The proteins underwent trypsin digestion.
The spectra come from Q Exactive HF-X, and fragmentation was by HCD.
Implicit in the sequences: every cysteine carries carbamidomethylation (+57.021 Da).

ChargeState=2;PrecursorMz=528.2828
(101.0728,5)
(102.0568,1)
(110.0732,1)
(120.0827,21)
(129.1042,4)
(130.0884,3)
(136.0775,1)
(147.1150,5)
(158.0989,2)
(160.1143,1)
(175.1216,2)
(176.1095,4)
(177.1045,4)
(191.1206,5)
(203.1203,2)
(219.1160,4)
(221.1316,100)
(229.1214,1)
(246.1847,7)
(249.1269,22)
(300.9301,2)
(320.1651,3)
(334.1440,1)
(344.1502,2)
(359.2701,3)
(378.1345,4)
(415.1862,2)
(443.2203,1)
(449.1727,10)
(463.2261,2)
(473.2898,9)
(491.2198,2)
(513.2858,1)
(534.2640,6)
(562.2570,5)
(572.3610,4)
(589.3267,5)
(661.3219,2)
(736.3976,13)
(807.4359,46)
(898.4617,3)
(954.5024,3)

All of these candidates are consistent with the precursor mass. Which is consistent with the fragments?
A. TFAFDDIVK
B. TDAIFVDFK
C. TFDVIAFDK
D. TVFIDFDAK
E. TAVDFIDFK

Answer: A, TFAFDDIVK.

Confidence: 99%
Marked peaks:
221.13  a2+
807.44  y7+
249.13  b2+
120.08  imm F
736.40  y6+
449.17  internal AFDD
246.18  y2+
147.12  y1+
589.33  y5+
191.12  internal FA-CO
129.10  y1-H2O+
219.12  internal FA
378.13  internal FDD
320.17  b3+
359.27  y3+
130.09  y1-NH3+
954.50  y8+
344.15  internal DDI
491.22  internal FDDI
334.14  internal AFD
443.22  internal DDIV
229.12  internal DI